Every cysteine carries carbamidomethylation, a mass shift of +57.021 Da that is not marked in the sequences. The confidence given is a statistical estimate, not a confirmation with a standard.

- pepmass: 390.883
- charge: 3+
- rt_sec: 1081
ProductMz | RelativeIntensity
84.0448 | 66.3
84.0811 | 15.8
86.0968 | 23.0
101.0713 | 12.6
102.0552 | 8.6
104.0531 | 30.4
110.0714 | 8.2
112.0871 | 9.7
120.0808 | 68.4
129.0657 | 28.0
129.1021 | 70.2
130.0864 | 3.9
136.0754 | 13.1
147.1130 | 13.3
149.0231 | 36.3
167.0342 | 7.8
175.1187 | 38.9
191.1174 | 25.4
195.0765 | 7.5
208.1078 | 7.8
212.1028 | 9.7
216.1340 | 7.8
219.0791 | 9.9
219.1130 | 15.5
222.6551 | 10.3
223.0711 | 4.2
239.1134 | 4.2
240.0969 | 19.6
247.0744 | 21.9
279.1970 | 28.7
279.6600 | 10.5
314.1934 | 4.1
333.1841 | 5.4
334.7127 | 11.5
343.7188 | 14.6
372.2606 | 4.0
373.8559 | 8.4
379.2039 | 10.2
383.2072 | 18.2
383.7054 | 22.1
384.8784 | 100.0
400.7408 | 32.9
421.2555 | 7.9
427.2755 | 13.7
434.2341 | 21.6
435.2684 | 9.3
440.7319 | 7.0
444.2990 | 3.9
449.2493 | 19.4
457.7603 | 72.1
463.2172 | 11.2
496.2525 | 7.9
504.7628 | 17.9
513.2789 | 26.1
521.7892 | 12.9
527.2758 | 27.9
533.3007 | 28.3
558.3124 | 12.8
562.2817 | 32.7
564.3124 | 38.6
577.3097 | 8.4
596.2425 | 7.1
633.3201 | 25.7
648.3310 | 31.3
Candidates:
1. QQNNELLRR (confidence 99%)
Mods: none
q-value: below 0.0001
Stretches of unproven order: L7-R8
Labelled peaks: 175.1187: y(1); 444.2990: y(3); 222.6551: y(3)²⁺; 279.1970: y(4)²⁺; 343.7188: y(5)²⁺; 400.7408: y(6)²⁺; 457.7603: y(7)²⁺; 521.7892: y(8)²⁺; 314.1934: y(2)-NH3; 427.2755: y(3)-NH3; 334.7127: y(5)-H2O²⁺; 449.2493: y(7)-NH3²⁺; 513.2789: y(8)-NH3²⁺; 239.1134: b(2)-H2O; 240.0969: b(2)-NH3; 596.2425: b(5)-H2O; 101.0713: a(1); 384.8784: p-H2O³⁺; 84.0448: Imm-E-H2O; 86.0968: Imm-L/I; 102.0552: Imm-E; 112.0871: Imm-R-NH3

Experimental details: Organism(s): Nasonia vitripennis. Protease: trypsin. Measured on Q Exactive HF.